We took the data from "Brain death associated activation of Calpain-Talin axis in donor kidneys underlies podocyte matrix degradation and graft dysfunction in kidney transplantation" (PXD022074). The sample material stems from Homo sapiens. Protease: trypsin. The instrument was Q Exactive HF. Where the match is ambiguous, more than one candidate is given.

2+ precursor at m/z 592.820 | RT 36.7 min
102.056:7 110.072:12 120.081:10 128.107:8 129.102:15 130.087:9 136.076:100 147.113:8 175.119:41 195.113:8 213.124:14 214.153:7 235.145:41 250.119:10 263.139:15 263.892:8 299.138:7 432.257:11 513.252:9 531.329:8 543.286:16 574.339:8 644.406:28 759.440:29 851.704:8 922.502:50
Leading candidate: VYYDLVKER (prob. 99%)
Chemical formula: C55H85N13O16; Measured neutral mass: 1183.625 Da; Order not fixed by the main ion series: K7-E8
Annotated peaks: immonium E (102.056); immonium Y (136.076); y1 (175.119); a2 (235.145); b2 (263.139); y3 (432.257); y4 (531.329); y8 2+ (543.286); y5 (644.406); y6 (759.440); y7 (922.502)